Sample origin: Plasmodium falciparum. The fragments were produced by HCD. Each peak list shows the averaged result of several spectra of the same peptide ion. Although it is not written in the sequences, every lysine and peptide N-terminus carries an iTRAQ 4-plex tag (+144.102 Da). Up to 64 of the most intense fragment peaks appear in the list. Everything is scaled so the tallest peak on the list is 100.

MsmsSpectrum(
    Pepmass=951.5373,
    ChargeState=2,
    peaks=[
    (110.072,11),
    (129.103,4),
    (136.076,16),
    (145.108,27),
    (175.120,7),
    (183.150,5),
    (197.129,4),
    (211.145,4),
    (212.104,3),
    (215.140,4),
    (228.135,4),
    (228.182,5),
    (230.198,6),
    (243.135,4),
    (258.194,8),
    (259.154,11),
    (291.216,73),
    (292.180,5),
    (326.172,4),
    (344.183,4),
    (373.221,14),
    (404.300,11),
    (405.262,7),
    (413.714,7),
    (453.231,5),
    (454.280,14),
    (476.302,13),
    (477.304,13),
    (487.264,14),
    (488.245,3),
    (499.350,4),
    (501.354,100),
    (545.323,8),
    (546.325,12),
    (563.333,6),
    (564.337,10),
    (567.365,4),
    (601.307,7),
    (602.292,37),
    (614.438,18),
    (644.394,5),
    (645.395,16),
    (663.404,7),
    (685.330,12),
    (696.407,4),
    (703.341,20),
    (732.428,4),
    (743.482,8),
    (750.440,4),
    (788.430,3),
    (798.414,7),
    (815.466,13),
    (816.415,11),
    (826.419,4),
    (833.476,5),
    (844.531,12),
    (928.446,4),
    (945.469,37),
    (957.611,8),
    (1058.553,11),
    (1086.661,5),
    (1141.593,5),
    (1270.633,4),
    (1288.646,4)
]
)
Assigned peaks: 145.108 is tag ion, 183.150 is internal-LP-CO, 197.129 is internal-TL-H2O, 211.145 is internal-LP, 215.140 is internal-TL, 230.198 is a1, 243.135 is internal-LE, 258.194 is b1, 291.216 is y1, 326.172 is internal-TLE-H2O, 344.183 is internal-TLE, 373.221 is b2, 404.300 is y2, 487.264 is b3, 501.354 is y3, 602.292 is b4, 614.438 is y4, 685.330 is b5-H2O, 703.341 is b5, 743.482 is y5, 798.414 is b6-H2O, 844.531 is y6, 928.446 is b7-NH3, 945.469 is b7, 957.611 is y7, 1058.553 is b8, 1086.661 is y8, 1141.593 is b9-H2O, 1270.633 is b10-H2O, 1288.646 is b10
Putative IDs: {"IDNDTLEITELPIK": "99%"}
Formula: C79[13C]6H144N18[15N]2O28
Matched intensity: 65%
Cleavages seen: 13 of 13